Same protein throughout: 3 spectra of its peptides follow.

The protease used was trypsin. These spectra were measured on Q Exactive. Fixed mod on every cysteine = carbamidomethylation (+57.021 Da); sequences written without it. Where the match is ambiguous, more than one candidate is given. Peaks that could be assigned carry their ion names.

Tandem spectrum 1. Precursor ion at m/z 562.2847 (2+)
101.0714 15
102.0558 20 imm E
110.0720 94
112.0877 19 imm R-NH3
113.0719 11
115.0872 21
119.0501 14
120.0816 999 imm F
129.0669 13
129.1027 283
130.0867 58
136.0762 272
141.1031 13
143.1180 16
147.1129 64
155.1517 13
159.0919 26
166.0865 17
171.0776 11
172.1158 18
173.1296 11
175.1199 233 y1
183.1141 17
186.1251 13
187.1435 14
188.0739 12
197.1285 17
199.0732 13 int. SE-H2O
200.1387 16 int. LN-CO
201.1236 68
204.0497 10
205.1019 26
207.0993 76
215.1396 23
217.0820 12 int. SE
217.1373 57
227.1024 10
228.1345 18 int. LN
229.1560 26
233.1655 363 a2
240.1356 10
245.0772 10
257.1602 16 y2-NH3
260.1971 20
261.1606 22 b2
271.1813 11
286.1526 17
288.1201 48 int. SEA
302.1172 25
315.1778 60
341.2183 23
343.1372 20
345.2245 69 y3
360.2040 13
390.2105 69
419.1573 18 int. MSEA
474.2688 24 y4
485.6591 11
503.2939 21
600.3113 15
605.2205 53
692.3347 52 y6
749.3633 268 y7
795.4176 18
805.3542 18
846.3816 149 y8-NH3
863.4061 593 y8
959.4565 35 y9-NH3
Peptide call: FLNGMSEAVR
Posterior probability: 0.99

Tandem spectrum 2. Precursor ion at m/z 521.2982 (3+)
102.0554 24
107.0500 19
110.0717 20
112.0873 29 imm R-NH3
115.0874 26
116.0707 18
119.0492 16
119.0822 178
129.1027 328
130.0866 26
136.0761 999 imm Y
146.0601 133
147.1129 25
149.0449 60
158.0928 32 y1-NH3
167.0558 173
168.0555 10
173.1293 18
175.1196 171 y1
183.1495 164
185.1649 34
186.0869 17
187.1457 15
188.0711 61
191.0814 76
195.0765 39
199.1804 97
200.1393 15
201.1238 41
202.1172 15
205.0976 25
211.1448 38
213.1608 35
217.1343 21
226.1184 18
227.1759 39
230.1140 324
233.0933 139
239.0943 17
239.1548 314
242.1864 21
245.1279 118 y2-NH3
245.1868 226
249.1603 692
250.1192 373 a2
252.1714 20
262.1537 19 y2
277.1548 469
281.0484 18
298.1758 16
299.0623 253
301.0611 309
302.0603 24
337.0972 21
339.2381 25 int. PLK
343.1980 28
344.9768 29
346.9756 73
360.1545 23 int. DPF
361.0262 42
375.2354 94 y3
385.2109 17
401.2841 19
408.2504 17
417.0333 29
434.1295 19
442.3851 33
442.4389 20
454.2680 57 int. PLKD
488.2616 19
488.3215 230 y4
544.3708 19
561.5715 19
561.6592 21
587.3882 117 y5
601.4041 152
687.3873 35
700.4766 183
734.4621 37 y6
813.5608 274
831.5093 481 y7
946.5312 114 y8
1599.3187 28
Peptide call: NYPLKDPFVLLSR
Posterior probability: 0.99

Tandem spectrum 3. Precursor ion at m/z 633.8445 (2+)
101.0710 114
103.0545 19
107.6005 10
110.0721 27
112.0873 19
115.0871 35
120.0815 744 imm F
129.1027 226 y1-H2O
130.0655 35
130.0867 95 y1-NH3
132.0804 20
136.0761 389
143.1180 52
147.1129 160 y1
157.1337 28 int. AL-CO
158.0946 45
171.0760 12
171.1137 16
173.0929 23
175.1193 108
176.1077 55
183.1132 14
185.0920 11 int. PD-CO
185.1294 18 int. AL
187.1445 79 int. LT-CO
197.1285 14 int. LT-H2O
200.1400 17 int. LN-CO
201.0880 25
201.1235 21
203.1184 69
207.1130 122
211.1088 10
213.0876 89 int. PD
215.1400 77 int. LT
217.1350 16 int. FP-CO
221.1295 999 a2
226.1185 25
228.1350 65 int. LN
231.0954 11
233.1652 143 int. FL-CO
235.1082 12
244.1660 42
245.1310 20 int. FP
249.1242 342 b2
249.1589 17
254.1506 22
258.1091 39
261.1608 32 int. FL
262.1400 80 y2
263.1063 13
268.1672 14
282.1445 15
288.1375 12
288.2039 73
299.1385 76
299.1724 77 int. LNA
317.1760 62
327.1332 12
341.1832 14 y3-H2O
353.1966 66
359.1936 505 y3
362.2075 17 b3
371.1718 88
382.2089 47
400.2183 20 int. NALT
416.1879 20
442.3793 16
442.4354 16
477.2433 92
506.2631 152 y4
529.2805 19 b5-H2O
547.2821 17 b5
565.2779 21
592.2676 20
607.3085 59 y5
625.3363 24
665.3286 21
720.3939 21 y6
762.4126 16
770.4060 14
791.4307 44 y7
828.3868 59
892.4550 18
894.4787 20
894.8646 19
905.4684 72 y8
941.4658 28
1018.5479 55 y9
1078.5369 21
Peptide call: TFLNALTFPDK
Posterior probability: 0.99

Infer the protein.
Peptidase M16 (FUT82_13050, A0A0B7GR12, Treponema phagedenis).

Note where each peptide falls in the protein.
NYPLKDPFVLLSR (75-87), TFLNALTFPDK (92-102), FLNGMSEAVR (928-937).

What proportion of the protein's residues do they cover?
Sequence coverage: 34/996 residues, 3%.